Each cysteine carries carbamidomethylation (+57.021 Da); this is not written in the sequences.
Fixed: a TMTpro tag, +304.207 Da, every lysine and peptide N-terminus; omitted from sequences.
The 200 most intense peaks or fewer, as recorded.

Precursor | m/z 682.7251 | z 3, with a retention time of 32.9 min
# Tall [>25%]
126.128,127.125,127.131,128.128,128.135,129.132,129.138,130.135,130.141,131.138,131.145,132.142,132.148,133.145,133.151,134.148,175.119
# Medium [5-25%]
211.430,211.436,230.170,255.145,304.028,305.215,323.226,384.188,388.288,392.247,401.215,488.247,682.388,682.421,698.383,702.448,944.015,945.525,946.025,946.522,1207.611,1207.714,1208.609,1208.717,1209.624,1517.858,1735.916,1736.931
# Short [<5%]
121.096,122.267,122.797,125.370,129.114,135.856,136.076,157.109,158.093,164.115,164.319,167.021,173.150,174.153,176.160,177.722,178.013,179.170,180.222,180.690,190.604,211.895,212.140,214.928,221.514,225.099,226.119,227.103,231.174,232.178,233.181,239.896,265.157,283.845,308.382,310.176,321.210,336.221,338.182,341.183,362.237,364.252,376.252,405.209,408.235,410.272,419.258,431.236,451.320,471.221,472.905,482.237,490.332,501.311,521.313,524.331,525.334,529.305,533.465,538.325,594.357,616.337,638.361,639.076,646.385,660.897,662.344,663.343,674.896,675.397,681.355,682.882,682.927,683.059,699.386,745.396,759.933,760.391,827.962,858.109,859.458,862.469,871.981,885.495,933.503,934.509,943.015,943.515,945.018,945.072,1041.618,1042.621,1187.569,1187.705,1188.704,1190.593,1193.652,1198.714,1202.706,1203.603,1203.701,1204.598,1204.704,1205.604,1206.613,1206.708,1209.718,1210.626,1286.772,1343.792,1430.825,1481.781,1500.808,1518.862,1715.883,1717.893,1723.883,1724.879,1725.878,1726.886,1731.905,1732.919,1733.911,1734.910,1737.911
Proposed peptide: SHSSGVGKPLSPER (99%)
PTMs: only the fixed ones
Elemental formula: C76[13C]14H150N22[15N]4O27
Mass error: +1.0 ppm
Intensity explained: 75%
Backbone bonds with an ion: 10 of 13
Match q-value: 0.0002
Source protein: Histidine ammonia-lyase (Hal, P21213)
Protein's organism: Rattus norvegicus
Precursor neutral mass: 2045.153 Da
Stretches of unproven order: G7-K8, P9-L10, P12-E13
Assignments: 129.132 [reporter], 128.135 [reporter], 129.138 [reporter], 134.148 [reporter], 130.141 [reporter], 132.148 [reporter], 130.135 [reporter], 128.128 [reporter], 133.151 [reporter], 127.131 [reporter], 131.145 [reporter], 131.138 [reporter], 132.142 [reporter], 133.145 [reporter], 126.128 [reporter], 127.125 [reporter], 175.119 [y1], 698.383 [y6], 305.215 [cleaved tag], 392.247 [b1], 401.215 [y3], 488.247 [y4], 1517.858 [y12], 384.188 [y3-NH3], 859.458 [b6], 158.093 [y1-NH3], 1187.705 [y8], 501.311 [a2], 1188.704 [y8 13C], 760.391 [b5], 157.109 [y1-H2O], 364.252 [a1], 1430.825 [y11], 529.305 [b2], 594.357 [y8++], 1518.862 [y12 13C], 1286.772 [y9], 265.157 [b2++], 699.386 [y6 13C], 675.397 [b8++ 13C], 471.221 [y4-NH3], 827.962 [y13++], 616.337 [b3], 674.896 [b8++], 341.183 [y6-NH3++], 1343.792 [y10], 129.114 [imm R]

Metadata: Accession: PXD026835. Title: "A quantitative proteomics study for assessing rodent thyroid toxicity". Sample species: Rattus norvegicus. Sample conditions: strain: Wistar (RjHan:WI), male; material: liver; fraction: 1. Protease for the digest: trypsin. Setup: Q Exactive HF, HCD.